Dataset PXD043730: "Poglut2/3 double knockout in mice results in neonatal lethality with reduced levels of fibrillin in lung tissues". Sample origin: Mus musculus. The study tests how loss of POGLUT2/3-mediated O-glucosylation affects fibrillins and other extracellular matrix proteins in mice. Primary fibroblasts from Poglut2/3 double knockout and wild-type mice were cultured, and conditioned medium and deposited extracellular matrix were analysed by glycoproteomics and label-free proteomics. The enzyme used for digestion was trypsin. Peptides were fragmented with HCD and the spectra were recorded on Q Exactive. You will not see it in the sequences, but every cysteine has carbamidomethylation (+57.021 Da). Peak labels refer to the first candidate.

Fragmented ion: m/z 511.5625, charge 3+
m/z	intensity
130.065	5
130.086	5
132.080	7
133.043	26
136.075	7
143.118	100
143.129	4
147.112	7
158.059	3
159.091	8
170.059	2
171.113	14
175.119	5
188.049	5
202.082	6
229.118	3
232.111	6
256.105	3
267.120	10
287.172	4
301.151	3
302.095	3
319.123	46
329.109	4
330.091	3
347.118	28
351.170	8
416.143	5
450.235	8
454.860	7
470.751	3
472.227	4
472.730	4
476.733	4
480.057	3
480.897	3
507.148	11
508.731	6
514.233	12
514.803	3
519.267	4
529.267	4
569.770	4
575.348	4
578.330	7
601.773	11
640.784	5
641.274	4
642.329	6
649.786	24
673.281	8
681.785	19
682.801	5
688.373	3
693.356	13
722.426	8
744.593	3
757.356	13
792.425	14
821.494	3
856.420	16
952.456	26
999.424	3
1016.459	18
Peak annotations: 130.086: y1-NH3+ | 133.043: C(cam) immonium | 136.075: Y immonium | 143.118: a2+ | 147.112: y1+ | 159.091: W immonium | 171.113: b2+ | 287.172: y3-CH4SO+ | 319.123: CW-CO internal | 347.118: CW internal | 351.170: y3+ | 450.235: y4-CH4SO+ | 454.860: y10+++ | 476.733: y8-CH4SO++ | 507.148: CWC internal | 508.731: y8++ | 514.233: y4+ | 569.770: y9-CH4SO++ | 578.330: y5-CH4SO+ | 601.773: y9++ | 642.329: y5+ | 649.786: y10-CH4SO++ | 681.785: y10++ | 693.356: y6-CH4SO+ | 757.356: y6+ | 792.425: y7-CH4SO+ | 856.420: y7+ | 952.456: y8-CH4SO+ | 999.424: y8-NH3+ | 1016.459: y8+
Suggested sequence: GICWCVDKYGM[Oxidation]K, confident, 99%
Modified residues: oxidation on M11 | Elemental formula: C66H101N17O19S3 | Calculated monoisotopic mass: 1531.6622 Da | Share of listed intensity explained: 77% | Bond coverage: 9 of 11 | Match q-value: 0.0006 | Species: Mus musculus | Order not shown by the fragments: G1-I2, G10-M11